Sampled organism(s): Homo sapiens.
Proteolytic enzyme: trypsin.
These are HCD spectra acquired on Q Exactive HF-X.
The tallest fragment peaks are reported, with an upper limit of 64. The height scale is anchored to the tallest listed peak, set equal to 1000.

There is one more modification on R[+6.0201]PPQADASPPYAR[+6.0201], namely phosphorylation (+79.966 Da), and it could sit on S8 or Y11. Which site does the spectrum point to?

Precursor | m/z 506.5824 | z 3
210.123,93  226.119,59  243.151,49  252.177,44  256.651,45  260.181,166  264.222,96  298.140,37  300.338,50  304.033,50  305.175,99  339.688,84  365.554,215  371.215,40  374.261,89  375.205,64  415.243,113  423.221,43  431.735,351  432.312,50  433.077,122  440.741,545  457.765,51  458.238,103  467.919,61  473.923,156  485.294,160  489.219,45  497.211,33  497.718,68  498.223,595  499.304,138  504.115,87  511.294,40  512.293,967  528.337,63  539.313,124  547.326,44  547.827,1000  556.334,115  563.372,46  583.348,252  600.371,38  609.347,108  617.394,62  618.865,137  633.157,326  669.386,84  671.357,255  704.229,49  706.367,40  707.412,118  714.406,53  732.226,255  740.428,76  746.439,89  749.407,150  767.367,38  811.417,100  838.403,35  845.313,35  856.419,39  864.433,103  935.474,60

Supporting ion data: y3+ at 415.243, y4+ at 512.293 and y5+ at 609.347. Fit: S8, not Y11. The modification lies on S8, hence R[+6.0201]PPQADAS[+79.9663]PPYAR[+6.0201].

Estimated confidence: firm, 99%
Explained peaks: {"243.151": "b4++", "252.177": "y2+", "256.651": "y4++", "260.181": "b2+", "305.175": "y5++", "339.688": "y6-H3PO4++", "375.205": "y7-H3PO4++", "415.243": "y3+", "473.923": "p-H3PO4+++", "485.294": "b4+", "512.293": "y4+", "528.337": "a5+", "556.334": "b5+", "609.347": "y5+", "671.357": "b6+", "749.407": "y7-H3PO4+", "811.417": "b8-H3PO4+", "864.433": "y8-H3PO4+", "935.474": "y9-H3PO4+"}